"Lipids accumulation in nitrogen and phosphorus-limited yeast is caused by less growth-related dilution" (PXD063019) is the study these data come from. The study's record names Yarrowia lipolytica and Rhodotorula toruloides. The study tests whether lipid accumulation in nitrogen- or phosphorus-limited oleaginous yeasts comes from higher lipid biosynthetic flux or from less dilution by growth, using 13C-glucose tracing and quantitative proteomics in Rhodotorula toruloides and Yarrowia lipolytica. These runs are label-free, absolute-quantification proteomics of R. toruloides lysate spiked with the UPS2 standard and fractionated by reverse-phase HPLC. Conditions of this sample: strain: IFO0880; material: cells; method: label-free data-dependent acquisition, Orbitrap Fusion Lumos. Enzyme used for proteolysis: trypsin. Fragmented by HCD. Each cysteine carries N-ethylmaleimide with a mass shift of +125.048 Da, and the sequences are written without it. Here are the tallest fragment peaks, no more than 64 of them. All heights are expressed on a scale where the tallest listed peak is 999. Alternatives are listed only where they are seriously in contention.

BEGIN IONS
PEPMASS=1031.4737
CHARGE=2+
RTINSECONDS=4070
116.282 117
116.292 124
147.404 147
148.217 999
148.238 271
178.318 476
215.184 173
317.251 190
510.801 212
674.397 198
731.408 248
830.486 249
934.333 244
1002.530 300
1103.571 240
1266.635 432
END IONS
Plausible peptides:
* VSFDM(ox)AEYTGDVDGLGTLR (strong)
PTMs: oxidation on M5
Elemental formula: C88H136N22O33S
Theoretical neutral mass: 2060.9361 Da
Precursor mass error: -1.6 ppm
Share of listed intensity explained: 32%
Bonds covered: 5 of 18
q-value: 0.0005
Ions assigned:
| m/z | ion |
|---|---|
| 731.408 | y7 |
| 830.486 | y8 |
| 1002.530 | y10 |
| 1103.571 | y11 |
| 1266.635 | y12 |